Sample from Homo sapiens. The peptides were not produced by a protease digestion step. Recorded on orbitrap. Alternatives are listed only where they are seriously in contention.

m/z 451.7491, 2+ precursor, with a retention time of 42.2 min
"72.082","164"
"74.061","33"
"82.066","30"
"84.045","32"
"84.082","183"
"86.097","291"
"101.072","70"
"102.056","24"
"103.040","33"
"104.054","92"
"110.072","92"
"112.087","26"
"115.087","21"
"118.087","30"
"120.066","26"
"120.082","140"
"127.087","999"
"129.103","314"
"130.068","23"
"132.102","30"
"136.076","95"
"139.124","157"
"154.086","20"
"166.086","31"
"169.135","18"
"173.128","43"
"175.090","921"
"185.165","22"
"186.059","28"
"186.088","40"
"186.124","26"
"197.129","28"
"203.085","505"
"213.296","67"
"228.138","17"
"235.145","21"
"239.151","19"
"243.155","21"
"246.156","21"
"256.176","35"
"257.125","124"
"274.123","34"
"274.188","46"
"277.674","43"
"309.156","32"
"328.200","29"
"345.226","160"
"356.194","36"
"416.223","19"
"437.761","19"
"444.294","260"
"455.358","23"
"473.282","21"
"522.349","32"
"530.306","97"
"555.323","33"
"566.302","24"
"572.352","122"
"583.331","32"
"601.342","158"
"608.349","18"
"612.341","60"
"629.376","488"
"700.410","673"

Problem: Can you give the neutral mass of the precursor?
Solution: That works out to 901.484 Da: (m/z − 1.00728) × 2.

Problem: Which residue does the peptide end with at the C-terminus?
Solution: Valine, i.e. V.

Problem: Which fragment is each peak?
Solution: 72.08 is imm V; 84.05 is imm Q-NH3; 101.07 is imm Q; 104.05 is imm M; 112.09 is imm R-NH3; 118.09 is y1; 175.09 is a2; 186.09 is int(GQ); 203.09 is b2; 256.18 is y2-H2O; 257.13 is int(AGQ); 274.12 is b3; 274.19 is y2; 328.20 is y3-NH3; 345.23 is y3; 356.19 is int(AGQV); 444.29 is y4; 555.32 is y5-NH3; 572.35 is y5; 629.38 is y6; 700.41 is y7

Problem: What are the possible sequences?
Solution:
1. AMAGQVARV: confident, 99%

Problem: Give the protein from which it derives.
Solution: Zinc finger protein 407 (ZNF407, Q9C0G0), residues 1894 to 1902.